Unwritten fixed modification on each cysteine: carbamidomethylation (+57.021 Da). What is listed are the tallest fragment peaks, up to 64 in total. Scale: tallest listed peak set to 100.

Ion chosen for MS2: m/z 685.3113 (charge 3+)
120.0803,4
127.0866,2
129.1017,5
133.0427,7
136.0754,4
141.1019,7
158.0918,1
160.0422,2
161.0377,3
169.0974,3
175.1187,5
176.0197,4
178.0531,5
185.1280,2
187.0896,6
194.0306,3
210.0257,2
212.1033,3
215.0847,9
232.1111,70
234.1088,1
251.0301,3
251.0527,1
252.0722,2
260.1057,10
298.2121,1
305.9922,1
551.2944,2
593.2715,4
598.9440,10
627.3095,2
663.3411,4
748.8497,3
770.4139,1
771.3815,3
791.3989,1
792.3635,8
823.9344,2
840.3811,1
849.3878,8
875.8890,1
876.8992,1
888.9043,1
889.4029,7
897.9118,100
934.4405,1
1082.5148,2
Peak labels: 120.0803 is imm(F) | 133.0427 is a1 | 136.0754 is imm(Y) | 158.0918 is y1-NH3 | 175.1187 is y1 | 212.1033 is internal-PN | 232.1111 is a2 | 260.1057 is b2 | 551.2944 is y5 | 598.9440 is y15+++ | 627.3095 is y10++ | 748.8497 is y12++ | 771.3815 is y7 | 792.3635 is y13++ | 840.3811 is y14-H2O++ | 849.3878 is y14++ | 888.9043 is y15-H2O++ | 889.4029 is y15-NH3++ | 897.9118 is y15++ | 934.4405 is y8
Potential peptides:
* CVPNSNERYYGYTGAFR | 0.99
Molecular formula: C90H128N26O28S | From protein: Lactotransferrin (LTF, P02788) | Residues: 536-552 | Species: Homo sapiens | Precursor neutral mass: 2052.912 Da | Residues the ladder does not order: C1-V2, N6-E7, R8-Y9, G11-Y12, T13-F16

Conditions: Sampled organism(s): Homo sapiens. Proteins were proteolysed with trypsin. Tandem mass spectra were obtained by HCD.